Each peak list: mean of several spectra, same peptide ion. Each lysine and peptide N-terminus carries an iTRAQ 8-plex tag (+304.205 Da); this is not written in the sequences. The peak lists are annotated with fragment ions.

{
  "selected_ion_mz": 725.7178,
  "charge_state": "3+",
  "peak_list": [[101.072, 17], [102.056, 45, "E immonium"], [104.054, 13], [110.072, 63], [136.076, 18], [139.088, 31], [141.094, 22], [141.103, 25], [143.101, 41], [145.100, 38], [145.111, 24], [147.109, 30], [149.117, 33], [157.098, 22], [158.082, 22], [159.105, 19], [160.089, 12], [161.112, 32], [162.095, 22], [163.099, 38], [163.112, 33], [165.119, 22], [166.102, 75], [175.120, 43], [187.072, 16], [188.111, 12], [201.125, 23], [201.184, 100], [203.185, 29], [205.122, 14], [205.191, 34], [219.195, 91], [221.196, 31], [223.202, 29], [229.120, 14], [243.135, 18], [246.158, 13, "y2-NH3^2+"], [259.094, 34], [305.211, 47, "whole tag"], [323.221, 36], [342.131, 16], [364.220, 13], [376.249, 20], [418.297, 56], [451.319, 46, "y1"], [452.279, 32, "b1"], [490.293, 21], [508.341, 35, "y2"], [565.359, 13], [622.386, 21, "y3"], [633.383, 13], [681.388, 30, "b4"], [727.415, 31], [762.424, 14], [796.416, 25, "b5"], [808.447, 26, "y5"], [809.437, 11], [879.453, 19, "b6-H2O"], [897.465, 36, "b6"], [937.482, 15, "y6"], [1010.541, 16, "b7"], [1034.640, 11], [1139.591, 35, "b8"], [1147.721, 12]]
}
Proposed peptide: FTGAN(deam)TLEVEGENGK
Match probability: 99%
Formula: C80[13C]14H151N23[15N]2O33; Calculated monoisotopic mass: 2174.1317 Da; Explained intensity: 24%; Backbone bonds with an ion: 11 of 14; Protein match: Dihydrolipoyl dehydrogenase (lpdA, P0A9P0); Location: 119-133; Protein's organism: Escherichia coli; Order not shown by the fragments: T2-A4, G11-E12

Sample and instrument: organism=Escherichia coli. Which fragmentation method? HCD.